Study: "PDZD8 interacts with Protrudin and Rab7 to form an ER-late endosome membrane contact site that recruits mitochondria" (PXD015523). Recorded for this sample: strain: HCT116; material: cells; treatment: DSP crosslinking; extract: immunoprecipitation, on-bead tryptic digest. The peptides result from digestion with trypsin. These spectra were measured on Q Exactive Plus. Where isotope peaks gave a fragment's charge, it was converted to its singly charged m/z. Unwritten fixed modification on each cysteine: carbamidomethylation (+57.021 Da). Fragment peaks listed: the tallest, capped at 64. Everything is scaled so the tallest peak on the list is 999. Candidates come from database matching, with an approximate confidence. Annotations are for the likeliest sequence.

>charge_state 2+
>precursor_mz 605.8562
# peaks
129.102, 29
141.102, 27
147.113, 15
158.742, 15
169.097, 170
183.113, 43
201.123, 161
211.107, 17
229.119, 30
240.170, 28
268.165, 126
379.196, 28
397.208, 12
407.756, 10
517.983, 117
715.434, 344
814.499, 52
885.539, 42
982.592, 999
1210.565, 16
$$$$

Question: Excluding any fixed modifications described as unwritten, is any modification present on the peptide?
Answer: No, nothing to report.

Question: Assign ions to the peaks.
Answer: y1+ = 147.113, y6+ = 715.434, y7+ = 814.499, y7++ = 407.756, y8+ = 885.539, y9+ = 982.592, b2+ = 229.119, b4+ = 397.208, y1-H2O+ = 129.102, b2-H2O+ = 211.107, b4-H2O+ = 379.196, a2+ = 201.123, internal PA-CO = 141.102, internal PA = 169.097, internal VPA = 268.165

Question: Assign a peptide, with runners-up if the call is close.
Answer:
* EVPAVPETLKK	0.99

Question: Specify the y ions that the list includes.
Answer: y1, y6, y7, y8 and y9.

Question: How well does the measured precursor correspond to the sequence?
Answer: Theoretical m/z 605.8557; mass error +0.8 ppm.